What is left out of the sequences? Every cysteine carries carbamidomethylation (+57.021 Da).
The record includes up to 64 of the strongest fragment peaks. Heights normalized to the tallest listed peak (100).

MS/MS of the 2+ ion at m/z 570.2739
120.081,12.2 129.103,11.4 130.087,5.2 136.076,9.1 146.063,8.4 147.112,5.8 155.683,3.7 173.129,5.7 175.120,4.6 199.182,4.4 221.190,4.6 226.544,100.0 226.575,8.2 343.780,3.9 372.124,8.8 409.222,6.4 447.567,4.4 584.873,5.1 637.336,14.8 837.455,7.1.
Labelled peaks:
175.120  y1 +R
409.222  y3 +FS
637.336  y5 +LD
837.455  y7 +SI
372.124  b3-H2O
146.063  a1
120.081  F immonium
Proposed peptide: [Acetyl]-MESILDFSR [firm]
Mods: acetylation on the N-terminus
Calculated mass: 1138.5329 Da
Backbone bonds with an ion: 4 of 8
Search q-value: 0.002
Order taken from the database: M1-E2, S3-I4, L5-D6, F7-S8

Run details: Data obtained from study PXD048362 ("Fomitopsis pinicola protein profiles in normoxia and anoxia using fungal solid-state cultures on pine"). Taxon: Fomitopsis pinicola. The digesting enzyme was trypsin. These spectra were measured on Orbitrap Exploris 480.